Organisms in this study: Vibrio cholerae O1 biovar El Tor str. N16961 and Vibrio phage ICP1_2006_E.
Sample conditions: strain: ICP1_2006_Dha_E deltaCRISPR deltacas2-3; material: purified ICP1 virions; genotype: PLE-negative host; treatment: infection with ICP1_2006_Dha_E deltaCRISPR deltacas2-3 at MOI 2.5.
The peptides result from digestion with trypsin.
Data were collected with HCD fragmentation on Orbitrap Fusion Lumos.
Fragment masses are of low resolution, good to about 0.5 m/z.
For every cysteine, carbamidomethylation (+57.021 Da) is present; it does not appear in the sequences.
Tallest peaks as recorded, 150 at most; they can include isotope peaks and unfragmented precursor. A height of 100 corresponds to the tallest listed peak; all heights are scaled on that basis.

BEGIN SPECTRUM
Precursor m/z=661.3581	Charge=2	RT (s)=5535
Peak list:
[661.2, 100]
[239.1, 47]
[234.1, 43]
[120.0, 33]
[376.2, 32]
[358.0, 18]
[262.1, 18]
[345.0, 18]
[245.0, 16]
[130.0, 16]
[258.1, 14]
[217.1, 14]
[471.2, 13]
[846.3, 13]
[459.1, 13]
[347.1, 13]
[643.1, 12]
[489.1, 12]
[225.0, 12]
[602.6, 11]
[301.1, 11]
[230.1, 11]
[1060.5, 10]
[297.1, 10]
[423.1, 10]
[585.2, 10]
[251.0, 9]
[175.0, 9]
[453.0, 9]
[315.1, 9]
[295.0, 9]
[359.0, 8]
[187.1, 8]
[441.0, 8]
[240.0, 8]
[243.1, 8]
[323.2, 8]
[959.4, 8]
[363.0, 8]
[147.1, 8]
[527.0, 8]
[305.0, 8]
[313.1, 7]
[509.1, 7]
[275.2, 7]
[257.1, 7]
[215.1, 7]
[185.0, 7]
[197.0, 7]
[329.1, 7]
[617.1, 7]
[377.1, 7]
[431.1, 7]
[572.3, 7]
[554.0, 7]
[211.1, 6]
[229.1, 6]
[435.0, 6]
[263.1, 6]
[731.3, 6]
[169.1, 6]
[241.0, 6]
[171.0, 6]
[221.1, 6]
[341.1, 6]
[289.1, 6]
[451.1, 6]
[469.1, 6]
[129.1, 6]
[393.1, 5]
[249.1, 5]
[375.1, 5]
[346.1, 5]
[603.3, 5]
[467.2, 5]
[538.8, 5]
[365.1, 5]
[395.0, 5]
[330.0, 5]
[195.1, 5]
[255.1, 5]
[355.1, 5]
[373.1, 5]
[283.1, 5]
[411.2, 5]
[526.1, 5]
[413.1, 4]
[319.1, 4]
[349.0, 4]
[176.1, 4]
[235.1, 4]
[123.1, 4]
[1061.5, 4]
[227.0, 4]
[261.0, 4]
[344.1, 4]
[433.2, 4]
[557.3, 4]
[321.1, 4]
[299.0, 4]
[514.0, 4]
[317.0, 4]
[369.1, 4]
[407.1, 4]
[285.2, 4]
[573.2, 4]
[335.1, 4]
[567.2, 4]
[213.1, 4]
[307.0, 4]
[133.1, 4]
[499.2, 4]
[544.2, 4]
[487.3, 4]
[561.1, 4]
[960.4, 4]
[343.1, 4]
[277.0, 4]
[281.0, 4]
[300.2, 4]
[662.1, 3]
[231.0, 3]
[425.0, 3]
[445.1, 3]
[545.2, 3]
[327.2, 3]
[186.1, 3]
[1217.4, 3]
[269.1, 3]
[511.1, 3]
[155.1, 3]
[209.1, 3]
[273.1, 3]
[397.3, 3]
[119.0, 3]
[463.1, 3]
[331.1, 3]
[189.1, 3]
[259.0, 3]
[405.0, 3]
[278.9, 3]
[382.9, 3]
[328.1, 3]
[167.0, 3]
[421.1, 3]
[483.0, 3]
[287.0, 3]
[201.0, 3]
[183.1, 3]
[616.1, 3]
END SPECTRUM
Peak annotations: imm(F) = 120.0, y1-NH3 = 130.0, y1 = 147.1, a2 = 234.1, b2-NH3 = 245.0, y2-H2O = 257.1, y2-NH3 = 258.1, b2 = 262.1, y2 = 275.2, a3 = 335.1, b3-H2O = 345.0, b3 = 363.0, y3 = 376.2, y3 M+1 = 377.1, b4-NH3 = 459.1, y4-H2O or y8-H2O 2+ = 471.2, y4 = 489.1, y6 = 731.3, y7 = 846.3, y8 = 959.4, y8 M+1 = 960.4, y9 = 1060.5, y9 M+1 = 1061.5
Top hit: NFTLDELITQK
Match probability: 0.99
Monoisotopic mass: 1320.6925 Da
Explained intensity: 27%
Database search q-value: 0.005